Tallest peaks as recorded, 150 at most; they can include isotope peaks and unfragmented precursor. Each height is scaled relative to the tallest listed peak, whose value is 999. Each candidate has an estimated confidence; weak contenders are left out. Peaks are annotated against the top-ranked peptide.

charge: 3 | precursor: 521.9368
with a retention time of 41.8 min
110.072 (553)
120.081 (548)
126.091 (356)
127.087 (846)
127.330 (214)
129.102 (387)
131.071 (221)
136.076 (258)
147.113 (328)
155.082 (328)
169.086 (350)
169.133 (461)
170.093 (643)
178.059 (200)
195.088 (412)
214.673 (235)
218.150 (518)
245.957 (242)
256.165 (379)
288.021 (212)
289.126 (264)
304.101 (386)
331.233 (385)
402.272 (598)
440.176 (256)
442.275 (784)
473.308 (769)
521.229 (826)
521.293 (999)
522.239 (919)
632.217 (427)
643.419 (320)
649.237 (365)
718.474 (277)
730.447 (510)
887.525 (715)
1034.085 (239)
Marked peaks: 147.113 = y1, 218.150 = y2, 331.233 = y3, 402.272 = y4, 473.308 = y5, 643.419 = y7, 730.447 = y8, 440.176 = b4, 129.102 = y1-H2O, 649.237 = b6-NH3, 256.165 = int. LAA, 110.072 = Imm-H
Proposed sequence: NMGHPEPASGLAALAK (confident, 99%)
Modified residues: none
Monoisotopic mass: 1562.7875 Da
Error: +0.7 ppm
Intensity explained: 32%
Bond coverage: 8 of 15
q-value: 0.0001
Source protein: Fatty acid synthase (FASN, P49327)
Protein positions: 328-343
Precursor neutral mass: 1562.789 Da
Specificity: one end was not made by the enzyme
Order not fixed by the main ion series: N1-H4, P5-A8, G10-L11

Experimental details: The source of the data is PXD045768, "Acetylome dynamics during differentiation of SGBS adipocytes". The sample under study is from Homo sapiens. Conditions of this sample: strain: SGBS; material: differentiating adipocytes (cells); treatment: adipogenic differentiation; extract: acetyl-lysine immunoaffinity enriched peptides. Proteins were cut into peptides with trypsin. The instrument in this experiment was Q Exactive HF.